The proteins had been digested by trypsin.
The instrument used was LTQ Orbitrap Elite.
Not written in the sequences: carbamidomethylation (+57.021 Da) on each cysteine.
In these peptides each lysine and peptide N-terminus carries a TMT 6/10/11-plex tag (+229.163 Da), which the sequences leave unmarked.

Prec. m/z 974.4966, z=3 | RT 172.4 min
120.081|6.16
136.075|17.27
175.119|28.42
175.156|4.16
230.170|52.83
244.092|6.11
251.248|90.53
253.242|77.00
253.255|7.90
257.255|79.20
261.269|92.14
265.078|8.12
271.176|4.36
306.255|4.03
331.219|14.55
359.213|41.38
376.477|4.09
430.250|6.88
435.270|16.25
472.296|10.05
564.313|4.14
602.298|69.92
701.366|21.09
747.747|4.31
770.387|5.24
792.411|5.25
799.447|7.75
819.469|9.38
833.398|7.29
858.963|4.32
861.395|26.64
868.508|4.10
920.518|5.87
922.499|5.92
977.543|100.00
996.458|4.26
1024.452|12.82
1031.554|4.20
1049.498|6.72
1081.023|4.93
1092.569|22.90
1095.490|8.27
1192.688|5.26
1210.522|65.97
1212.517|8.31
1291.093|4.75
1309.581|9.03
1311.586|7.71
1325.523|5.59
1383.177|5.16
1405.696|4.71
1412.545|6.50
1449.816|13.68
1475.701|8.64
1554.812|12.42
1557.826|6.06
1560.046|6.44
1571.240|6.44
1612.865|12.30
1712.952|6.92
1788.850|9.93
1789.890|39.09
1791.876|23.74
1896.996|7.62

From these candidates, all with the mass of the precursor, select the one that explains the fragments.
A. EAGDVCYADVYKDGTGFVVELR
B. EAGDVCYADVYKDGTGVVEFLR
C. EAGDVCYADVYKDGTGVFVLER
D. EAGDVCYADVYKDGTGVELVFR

Result: B, EAGDVCYADVYKDGTGVVEFLR. Count of matched b and y ions: 16 for A, 18 for B, 16 for C and 16 for D.

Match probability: 99%
Annotation: imm F at 120.081, imm Y at 136.075, y1 at 175.119, intact tag at 230.170, internal AGD at 244.092, y2-17 at 271.176, a1 at 331.219, b1 at 359.213, b2 at 430.250, y3 at 435.270, y4 at 564.313, b4 at 602.298, b5 at 701.366, y7 at 819.469, a6 at 833.398, b6 at 861.395, y8 at 920.518, y9 at 977.543, a7 at 996.458, b7 at 1024.452, y10 at 1092.569, b8 at 1095.490, b9 at 1210.522, b10 at 1309.581, y11 at 1449.816, y12 at 1612.865